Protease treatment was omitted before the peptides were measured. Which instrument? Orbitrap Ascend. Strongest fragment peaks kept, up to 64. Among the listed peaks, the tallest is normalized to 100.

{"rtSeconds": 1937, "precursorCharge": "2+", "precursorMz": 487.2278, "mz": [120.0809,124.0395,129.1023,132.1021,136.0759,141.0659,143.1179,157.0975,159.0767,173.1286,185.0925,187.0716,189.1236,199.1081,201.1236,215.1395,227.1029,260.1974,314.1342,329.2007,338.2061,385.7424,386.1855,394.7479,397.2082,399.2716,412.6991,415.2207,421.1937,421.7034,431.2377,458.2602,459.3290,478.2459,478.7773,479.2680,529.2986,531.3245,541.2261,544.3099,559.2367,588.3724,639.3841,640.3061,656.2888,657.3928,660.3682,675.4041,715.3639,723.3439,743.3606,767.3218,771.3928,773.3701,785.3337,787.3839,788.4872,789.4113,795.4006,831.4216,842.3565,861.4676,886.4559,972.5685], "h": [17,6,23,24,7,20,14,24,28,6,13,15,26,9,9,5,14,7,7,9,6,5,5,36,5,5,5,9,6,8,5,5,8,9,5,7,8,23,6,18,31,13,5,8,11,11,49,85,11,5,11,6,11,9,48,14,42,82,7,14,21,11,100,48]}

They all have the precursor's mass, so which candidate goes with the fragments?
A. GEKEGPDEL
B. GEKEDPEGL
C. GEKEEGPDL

Candidate B: GEKEDPEGL.

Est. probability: 99%
Fragment matches: 785.33 is b7, 559.24 is b5, 159.08 is a2, 189.12 is y2, 132.10 is y1, 842.36 is b8, 187.07 is b2, 787.38 is y7, 656.29 is b6, 415.22 is y4, 767.32 is b7-H2O, 541.23 is b5-H2O, 397.21 is y4-H2O
Probably mixed in: GEISEKAKL, charge 2, m/z 487.78; its peaks: 260.20 is y2, 459.33 is y4, 588.37 is y5, 675.40 is y6, 715.36 is b7, 788.49 is y7